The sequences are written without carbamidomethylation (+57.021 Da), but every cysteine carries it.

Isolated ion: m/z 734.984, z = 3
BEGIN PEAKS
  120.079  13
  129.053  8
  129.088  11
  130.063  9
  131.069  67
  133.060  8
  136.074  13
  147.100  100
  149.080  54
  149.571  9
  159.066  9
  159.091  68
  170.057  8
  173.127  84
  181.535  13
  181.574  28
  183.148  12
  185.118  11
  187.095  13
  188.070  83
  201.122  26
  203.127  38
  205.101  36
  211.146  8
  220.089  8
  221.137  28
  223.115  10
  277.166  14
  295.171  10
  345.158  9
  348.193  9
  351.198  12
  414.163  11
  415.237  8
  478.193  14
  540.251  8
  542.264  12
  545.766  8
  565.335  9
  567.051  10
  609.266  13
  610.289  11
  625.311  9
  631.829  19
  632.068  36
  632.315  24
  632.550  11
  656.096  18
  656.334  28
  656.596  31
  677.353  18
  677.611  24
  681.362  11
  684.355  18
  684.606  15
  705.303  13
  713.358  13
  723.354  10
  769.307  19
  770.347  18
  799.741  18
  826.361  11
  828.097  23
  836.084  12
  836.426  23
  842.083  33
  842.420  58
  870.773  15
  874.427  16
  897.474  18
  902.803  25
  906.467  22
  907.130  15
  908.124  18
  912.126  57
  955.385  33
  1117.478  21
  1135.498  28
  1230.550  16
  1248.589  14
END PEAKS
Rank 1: GLMMHTVYDSIWCNM[Oxidation]KSN (prob. 90%)
Theoretical neutral mass: 2201.9366 Da | Matched intensity: 16% | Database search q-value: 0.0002 | Protein: Mammaglobin-B (SCGB2A1, O75556) | Location: 78-95 | Species: Homo sapiens | Precursor neutral mass: 2201.930 Da | Order not fixed by the main ion series: G1-S10, N14-M15
Matched peaks: y1 at 133.06; y2 at 220.09; y3 at 348.19; y5 at 609.27; y6 at 769.31; y7 at 955.39; y7^2 at 478.19; b10 at 1135.50; b11 at 1248.59; y6-CH4SO at 705.30; b10-H2O at 1117.48; b11-H2O at 1230.55; immonium Y at 136.07; immonium W at 159.09

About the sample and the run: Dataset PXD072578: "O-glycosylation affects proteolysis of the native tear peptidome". Sample origin: Homo sapiens. The sample: material: tear fluid; extract: endogenous peptides (10 kDa filtrate). Proteolytic digestion was not part of the sample preparation. Mass spectrometer Orbitrap Eclipse, fragmentation HCD.